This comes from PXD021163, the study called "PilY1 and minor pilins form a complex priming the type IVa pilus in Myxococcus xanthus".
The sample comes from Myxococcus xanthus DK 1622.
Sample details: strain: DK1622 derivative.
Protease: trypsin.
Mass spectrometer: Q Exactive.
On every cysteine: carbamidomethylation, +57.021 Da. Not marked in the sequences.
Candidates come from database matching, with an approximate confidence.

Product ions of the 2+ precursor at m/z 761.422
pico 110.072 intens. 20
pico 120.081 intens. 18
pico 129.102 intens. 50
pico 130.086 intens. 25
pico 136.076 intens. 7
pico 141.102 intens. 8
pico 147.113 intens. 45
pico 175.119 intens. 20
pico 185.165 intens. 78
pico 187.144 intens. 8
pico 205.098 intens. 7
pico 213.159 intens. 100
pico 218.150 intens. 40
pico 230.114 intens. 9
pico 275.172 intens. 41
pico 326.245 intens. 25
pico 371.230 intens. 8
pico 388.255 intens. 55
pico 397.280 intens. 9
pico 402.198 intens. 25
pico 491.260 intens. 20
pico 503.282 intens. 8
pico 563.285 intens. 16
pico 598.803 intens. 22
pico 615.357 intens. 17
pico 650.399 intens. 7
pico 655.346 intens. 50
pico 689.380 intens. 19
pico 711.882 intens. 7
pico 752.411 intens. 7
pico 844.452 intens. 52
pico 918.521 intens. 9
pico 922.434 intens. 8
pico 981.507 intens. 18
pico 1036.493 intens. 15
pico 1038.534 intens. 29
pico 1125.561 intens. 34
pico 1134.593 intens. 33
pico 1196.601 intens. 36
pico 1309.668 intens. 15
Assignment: VIIASGHGANVDIGAK, secure, 99%
Elemental formula: C66H112N20O21; Theoretical neutral mass: 1520.8311 Da; Matched intensity: 81%; Protein match: histidine kinase (MXAN_3879, Q1D5L4); Precursor neutral mass: 1520.829 Da; Order taken from the database: G8-V11
Annotated peaks:
pico 110.072 intens. 20 "immonium H"
pico 120.081 intens. 18 "n/a"
pico 129.102 intens. 50 "y1-18"
pico 130.086 intens. 25 "y1-17"
pico 136.076 intens. 7 "n/a"
pico 141.102 intens. 8 "n/a"
pico 147.113 intens. 45 "y1"
pico 175.119 intens. 20 "n/a"
pico 185.165 intens. 78 "a2"
pico 187.144 intens. 8 "n/a"
pico 205.098 intens. 7 "n/a"
pico 213.159 intens. 100 "b2"
pico 218.150 intens. 40 "y2"
pico 230.114 intens. 9 "n/a"
pico 275.172 intens. 41 "y3"
pico 326.245 intens. 25 "b3"
pico 371.230 intens. 8 "y4-17"
pico 388.255 intens. 55 "y4"
pico 397.280 intens. 9 "b4"
pico 402.198 intens. 25 "n/a"
pico 491.260 intens. 20 "y10^2+"
pico 503.282 intens. 8 "y5"
pico 563.285 intens. 16 "y12^2+"
pico 598.803 intens. 22 "y13^2+"
pico 615.357 intens. 17 "n/a"
pico 650.399 intens. 7 "n/a"
pico 655.346 intens. 50 "y14^2+"
pico 689.380 intens. 19 "n/a"
pico 711.882 intens. 7 "y15^2+"
pico 752.411 intens. 7 "p-18^2+"
pico 844.452 intens. 52 "y9"
pico 918.521 intens. 9 "n/a"
pico 922.434 intens. 8 "n/a"
pico 981.507 intens. 18 "y10"
pico 1036.493 intens. 15 "n/a"
pico 1038.534 intens. 29 "y11"
pico 1125.561 intens. 34 "y12"
pico 1134.593 intens. 33 "b12"
pico 1196.601 intens. 36 "y13"
pico 1309.668 intens. 15 "n/a"